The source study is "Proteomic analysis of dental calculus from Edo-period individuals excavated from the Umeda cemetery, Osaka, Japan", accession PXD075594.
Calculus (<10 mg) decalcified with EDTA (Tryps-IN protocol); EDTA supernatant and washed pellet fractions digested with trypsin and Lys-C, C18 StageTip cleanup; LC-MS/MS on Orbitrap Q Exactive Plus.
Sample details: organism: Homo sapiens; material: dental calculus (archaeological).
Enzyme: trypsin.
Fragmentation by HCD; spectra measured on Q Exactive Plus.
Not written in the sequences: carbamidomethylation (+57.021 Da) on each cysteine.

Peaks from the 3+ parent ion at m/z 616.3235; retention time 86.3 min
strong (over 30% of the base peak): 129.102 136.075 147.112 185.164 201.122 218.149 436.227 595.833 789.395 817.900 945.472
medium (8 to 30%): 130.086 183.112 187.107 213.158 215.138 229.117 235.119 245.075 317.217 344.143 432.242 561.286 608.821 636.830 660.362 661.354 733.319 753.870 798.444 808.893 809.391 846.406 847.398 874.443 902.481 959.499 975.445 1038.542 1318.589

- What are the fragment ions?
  {"147.112": "y_1 +K", "218.149": "y_2 +A", "317.217": "y_3 +V", "432.242": "y_4 +D", "561.286": "y_5 +E", "789.395": "y_7 +EV", "902.481": "y_8 +I", "753.870": "y_13^2+", "817.900": "y_14^2+ +Q", "874.443": "y_15^2+ +L", "213.158": "b_2 +VL", "945.472": "b_8", "129.102": "y_1-H2O", "130.086": "y_1-NH3", "201.122": "y_2-NH3", "808.893": "y_14-H2O^2+", "809.391": "y_14-NH3^2+", "185.164": "a_2", "229.117": "int. DI", "245.075": "int. Q(+0.98)D", "344.143": "int. VED"}

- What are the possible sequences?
  VLQFRGQ(+0.98)DIEVEDVAK (90%)

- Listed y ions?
  y1, y2, y3, y4, y5, y7, y8, y13, y14 and y15.

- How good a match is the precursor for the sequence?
  The error is +0.8 ppm, given a calculated m/z of 616.3230.

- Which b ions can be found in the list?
  b2 and b8.